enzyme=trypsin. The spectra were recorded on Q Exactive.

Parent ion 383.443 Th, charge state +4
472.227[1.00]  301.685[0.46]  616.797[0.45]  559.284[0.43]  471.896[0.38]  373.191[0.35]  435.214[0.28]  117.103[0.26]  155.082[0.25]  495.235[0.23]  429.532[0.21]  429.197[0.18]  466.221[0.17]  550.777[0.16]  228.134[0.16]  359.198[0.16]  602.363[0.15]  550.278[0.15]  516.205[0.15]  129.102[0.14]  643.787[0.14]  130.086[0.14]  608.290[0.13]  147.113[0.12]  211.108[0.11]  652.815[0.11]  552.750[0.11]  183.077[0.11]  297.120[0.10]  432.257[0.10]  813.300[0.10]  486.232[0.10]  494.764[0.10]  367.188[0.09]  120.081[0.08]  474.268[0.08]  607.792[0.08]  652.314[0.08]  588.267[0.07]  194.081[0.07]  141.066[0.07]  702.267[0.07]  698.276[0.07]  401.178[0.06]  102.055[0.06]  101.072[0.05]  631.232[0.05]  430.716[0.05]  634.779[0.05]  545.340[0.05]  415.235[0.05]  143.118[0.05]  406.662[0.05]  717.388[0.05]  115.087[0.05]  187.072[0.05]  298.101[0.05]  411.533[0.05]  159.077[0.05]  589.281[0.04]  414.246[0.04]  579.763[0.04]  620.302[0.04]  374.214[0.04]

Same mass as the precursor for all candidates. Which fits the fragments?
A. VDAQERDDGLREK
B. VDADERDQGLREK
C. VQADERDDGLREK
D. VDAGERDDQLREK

VQADERDDGLREK, candidate C.

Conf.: high, 99%
Matched peaks:
* 101.072 = immonium Q
* 102.055 = immonium E
* 129.102 = y1-H2O
* 130.086 = y1-NH3
* 147.113 = y1
* 159.077 = AD-CO internal
* 187.072 = AD internal
* 211.108 = b2-NH3
* 228.134 = b2
* 301.685 = y5^2
* 359.198 = y6^2
* 373.191 = y9^3
* 401.178 = DER internal
* 411.533 = y10^3
* 414.246 = y3-H2O
* 432.257 = y3
* 435.214 = y11^3
* 494.764 = y8^2
* 516.205 = DERD internal
* 545.340 = y4
* 550.278 = y9-H2O^2
* 550.777 = y9-H2O^2 isotope
* 559.284 = y9^2
* 602.363 = y5
* 607.792 = y10-H2O^2
* 608.290 = y10-NH3^2
* 616.797 = y10^2
* 652.314 = y11^2
* 652.815 = y11^2 isotope
* 717.388 = y6